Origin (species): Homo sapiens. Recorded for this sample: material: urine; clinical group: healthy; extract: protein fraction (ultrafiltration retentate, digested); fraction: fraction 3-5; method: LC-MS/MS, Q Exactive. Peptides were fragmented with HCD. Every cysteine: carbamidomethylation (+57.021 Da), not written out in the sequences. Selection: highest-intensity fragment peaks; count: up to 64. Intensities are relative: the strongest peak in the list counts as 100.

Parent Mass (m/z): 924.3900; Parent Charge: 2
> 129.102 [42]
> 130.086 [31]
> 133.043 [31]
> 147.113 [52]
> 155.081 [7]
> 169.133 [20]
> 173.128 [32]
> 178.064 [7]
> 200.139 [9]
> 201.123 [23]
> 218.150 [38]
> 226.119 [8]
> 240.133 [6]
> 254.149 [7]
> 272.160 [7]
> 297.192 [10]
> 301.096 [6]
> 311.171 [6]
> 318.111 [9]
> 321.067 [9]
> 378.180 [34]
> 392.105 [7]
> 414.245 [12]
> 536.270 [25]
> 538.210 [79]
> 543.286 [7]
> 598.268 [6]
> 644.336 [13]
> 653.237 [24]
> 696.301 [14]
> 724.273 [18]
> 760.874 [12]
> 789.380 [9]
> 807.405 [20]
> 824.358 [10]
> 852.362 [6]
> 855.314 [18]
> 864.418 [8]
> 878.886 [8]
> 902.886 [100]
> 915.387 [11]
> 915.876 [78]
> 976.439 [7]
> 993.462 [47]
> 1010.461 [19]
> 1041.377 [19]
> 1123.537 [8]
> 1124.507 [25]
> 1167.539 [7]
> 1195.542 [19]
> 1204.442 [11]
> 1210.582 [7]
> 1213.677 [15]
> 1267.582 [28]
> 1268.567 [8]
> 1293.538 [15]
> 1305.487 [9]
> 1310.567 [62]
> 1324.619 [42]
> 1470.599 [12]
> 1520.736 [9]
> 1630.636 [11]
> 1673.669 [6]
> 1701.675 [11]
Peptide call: [+43.0058]-TLRETYGEMADCCAK
Certainty: almost certain
Other possibilities: n/a
Elemental formula: C73H118N22O28S3
Precursor mass error: +0.3 ppm
Cleavages seen: 13 of 14
Source protein: Albumin (ALB, P02768)
Taxon: Homo sapiens
Marked peaks:
m/z 538.210: y4
m/z 915.876: parent-17^2
m/z 1310.567: b11
m/z 147.113: y1
m/z 993.462: b8
m/z 129.102: y1-18
m/z 218.150: y2
m/z 378.180: y3
m/z 130.086: y1-17
m/z 133.043: imm. C(cam)
m/z 1124.507: b9
m/z 653.237: y5
m/z 201.123: y2-17
m/z 807.405: b6
m/z 1195.542: b10
m/z 1041.377: y9
m/z 855.314: y7
m/z 724.273: y6
m/z 1293.538: b11-17
m/z 644.336: b5
m/z 414.245: b3
m/z 1470.599: b12
m/z 915.387: parent-18^2
m/z 1204.442: y10
m/z 1701.675: b14
m/z 1630.636: b13
m/z 789.380: b6-18
m/z 318.111: int GEM
m/z 321.067: int CC
m/z 1305.487: y11
m/z 200.139: y2-18
m/z 864.418: b7
m/z 1167.539: a10
m/z 543.286: b4
m/z 392.105: int CCA
m/z 976.439: b8-17
m/z 240.133: b2-18
m/z 1673.669: a14
m/z 598.268: b10^2
m/z 852.362: y14^2